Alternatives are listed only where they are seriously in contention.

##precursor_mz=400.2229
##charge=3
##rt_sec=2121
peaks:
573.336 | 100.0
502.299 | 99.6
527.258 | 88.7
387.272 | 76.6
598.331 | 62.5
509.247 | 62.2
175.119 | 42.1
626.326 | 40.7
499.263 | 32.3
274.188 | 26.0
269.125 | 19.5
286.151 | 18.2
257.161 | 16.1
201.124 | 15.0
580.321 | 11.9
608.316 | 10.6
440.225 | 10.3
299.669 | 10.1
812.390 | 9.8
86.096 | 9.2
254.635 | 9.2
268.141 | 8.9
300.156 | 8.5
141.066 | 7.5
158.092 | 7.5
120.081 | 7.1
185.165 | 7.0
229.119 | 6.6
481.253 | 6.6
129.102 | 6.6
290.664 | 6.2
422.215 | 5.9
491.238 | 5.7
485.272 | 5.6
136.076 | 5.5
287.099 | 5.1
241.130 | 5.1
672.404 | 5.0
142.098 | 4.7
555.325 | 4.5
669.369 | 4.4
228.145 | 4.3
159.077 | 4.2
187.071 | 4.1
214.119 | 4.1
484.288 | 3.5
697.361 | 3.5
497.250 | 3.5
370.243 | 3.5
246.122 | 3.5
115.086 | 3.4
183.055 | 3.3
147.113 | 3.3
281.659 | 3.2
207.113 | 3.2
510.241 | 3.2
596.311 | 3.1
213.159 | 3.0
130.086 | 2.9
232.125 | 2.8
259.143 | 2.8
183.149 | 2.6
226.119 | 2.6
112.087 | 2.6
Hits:
1) ERPGSVADLVR (secure, 99%)
Modified residues: none | Elemental formula: C50H87N17O17 | Calculated mass: 1197.6466 Da | Precursor mass error: +0.2 ppm | Cleavages seen: 8 of 10 | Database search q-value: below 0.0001 | Protein: Sister chromatid cohesion protein 1 (KIW84_050274, A0A9D4WI47) | Protein positions: 108-118 | Species: Pisum sativum | Precursor neutral mass: 1197.647 Da
Assignments: 175.119 -> y1, 274.188 -> y2, 387.272 -> y3, 502.299 -> y4, 573.336 -> y5, 672.404 -> y6, 286.151 -> b2, 440.225 -> b4, 527.258 -> b5, 626.326 -> b6, 697.361 -> b7, 812.390 -> b8, 158.092 -> y1-NH3, 257.161 -> y2-NH3, 370.243 -> y3-NH3, 484.288 -> y4-H2O, 485.272 -> y4-NH3, 555.325 -> y5-H2O, 268.141 -> b2-H2O, 269.125 -> b2-NH3, 422.215 -> b4-H2O, 509.247 -> b5-H2O, 608.316 -> b6-H2O, 499.263 -> a5, 598.331 -> a6, 669.369 -> a7, 159.077 -> internal AD-CO, 185.165 -> internal LV-CO, 187.071 -> internal AD, 201.124 -> internal DL-CO, 213.159 -> internal LV, 229.119 -> internal DL, 300.156 -> internal ADL, 86.096 -> immonium L/I, 112.087 -> immonium R-NH3

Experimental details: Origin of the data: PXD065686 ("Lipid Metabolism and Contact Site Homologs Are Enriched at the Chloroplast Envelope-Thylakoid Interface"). Derived from Lathyrus oleraceus. Recorded for this sample: material: chloroplast membrane fraction; extract: sucrose gradient membrane fraction, in-gel tryptic digest. The sample was digested using trypsin. Acquired on Orbitrap Eclipse.